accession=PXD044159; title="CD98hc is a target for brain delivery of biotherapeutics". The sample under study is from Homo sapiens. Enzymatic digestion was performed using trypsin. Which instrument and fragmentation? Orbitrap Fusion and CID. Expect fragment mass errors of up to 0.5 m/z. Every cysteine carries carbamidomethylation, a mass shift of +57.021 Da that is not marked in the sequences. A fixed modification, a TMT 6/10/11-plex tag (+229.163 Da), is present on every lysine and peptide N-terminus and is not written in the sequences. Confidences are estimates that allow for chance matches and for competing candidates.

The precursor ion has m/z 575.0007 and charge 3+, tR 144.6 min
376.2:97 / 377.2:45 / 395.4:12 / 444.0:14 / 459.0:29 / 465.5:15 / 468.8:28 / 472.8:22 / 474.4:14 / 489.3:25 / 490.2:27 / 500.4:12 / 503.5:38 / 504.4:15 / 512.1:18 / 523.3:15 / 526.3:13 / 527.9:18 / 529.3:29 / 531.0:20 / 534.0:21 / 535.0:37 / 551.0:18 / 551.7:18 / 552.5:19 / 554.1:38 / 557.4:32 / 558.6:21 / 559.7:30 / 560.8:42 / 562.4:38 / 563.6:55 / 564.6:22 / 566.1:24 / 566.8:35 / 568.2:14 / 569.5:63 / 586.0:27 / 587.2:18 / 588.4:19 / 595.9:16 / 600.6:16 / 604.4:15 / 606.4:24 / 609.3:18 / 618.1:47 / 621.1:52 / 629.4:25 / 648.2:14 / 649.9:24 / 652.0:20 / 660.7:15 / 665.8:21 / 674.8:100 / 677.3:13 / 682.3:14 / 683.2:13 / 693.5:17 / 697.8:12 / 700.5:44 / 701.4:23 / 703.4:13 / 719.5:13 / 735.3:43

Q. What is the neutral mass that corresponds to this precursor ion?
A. Neutral mass: 1721.980 Da; formula: (m/z − 1.00728) × 3.

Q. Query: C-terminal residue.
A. That is lysine (K).

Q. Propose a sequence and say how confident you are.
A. LMLISM[Oxidation]ANDLK [high, 98%]

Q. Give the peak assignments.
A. 376.2: y1; 395.4: y5++; 468.8: y6++; 474.4: b2; 489.3: y2; 503.5: b7++; 560.8: b8++; 604.4: y3; 618.1: b9++; 674.8: b10++; 700.5: b4; 701.4: b4 M+1

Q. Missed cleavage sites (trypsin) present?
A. No site was missed.

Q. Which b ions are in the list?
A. b2, b4, b7, b8, b9 and b10.